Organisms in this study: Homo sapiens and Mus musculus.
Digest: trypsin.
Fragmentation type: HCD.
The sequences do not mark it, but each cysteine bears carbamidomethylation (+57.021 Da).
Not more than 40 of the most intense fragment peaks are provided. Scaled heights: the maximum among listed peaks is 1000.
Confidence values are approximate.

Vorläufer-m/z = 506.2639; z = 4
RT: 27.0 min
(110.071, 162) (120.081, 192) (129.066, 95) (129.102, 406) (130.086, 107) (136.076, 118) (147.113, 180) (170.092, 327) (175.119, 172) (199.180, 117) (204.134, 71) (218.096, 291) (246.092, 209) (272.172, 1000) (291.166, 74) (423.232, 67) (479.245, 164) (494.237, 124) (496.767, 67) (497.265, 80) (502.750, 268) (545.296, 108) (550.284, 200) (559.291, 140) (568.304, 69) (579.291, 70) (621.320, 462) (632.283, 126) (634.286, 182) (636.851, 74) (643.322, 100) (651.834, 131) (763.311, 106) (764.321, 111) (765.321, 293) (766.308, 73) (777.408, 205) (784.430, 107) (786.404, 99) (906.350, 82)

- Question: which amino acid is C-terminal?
  Lysine [K].

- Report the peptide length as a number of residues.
  A total of 20 residues.

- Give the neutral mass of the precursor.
  Applying (m/z − 1.00728) × 4 yields 2021.026 Da.

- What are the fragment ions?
  147.113 (y1+) | 204.134 (y2+) | 291.166 (y3+) | 479.245 (y5+) | 550.284 (y6+) | 621.320 (y7+) | 777.408 (y9+) | 502.750 (b9++) | 559.291 (b10++) | 651.834 (b12++) | 129.102 (y1-H2O+) | 130.086 (y1-NH3+) | 494.237 (b9-NH3++) | 643.322 (b12-NH3++) | 120.081 (imm(F))

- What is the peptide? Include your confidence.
  GRNKGEFTNLQGVAASTSGK
Posterior probability: 0.99

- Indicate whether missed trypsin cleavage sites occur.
  Cleavage was missed after R2 and K4, for a total of 2.

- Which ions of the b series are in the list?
  b9, b10 and b12.